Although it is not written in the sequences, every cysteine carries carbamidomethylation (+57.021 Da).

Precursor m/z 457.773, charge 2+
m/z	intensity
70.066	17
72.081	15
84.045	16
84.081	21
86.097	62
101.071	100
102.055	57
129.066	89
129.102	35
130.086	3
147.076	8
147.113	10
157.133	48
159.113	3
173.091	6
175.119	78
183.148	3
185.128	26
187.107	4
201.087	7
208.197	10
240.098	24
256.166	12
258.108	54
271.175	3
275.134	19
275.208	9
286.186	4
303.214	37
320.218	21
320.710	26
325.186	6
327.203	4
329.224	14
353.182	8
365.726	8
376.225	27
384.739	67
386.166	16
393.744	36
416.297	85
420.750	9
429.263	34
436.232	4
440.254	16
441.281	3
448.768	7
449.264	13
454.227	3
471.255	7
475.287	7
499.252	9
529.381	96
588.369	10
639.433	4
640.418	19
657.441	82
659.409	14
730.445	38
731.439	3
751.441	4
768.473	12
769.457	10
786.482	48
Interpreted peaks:
y1 +R	175.119
y2 +K	303.214
y3 +L	416.297
y4 +I	529.381
y5 +Q	657.441
y5^2	329.224
y6 +E	786.482
y6^2	393.744
y7^2 +A	429.263
b2 +GA	129.066
b3 +E	258.108
b4 +Q	386.166
b5 +I	499.252
y2-NH3	286.186
y5-NH3	640.418
y5-NH3^2	320.710
y6-H2O	768.473
y6-NH3	769.457
y6-H2O^2	384.739
y7-NH3^2	420.750
b3-H2O	240.098
a2	101.071
a5	471.255
parent-H2O^2	448.768
parent-NH3^2	449.264
internal AE-CO	173.091
internal AE	201.087
immonium E-H2O	84.045
immonium K-NH3	84.081
immonium L/I	86.097
immonium E	102.055
ID: GAEQILKR, 99%
Elemental formula: C39H71N13O12; Monoisotopic mass: 913.5345 Da; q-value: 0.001; Measured neutral mass: 913.531 Da; Order taken from the database: none
Probable second peptide in the scan: ALAALAEKK (2+), giving y1 147.113, b2 185.128, b3 256.166, y2 275.208, b4 327.203, y4 475.287, y5 588.369, y6 659.409, y7 730.445

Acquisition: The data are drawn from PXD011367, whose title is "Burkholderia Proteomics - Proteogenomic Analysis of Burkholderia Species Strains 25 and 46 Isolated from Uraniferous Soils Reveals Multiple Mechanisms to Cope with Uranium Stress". Derived from Burkholderia sp. H5.7(2011). Experimental condition: strain: SRS-46; genome: SAMN08567954; material: cells; treatment: uranyl nitrate; dose: 1000 µM uranium; time: 1 day; medium: 4 M medium with 0.04% yeast extract. Cleavage enzyme: trypsin. The mass spectrometer was Q Exactive.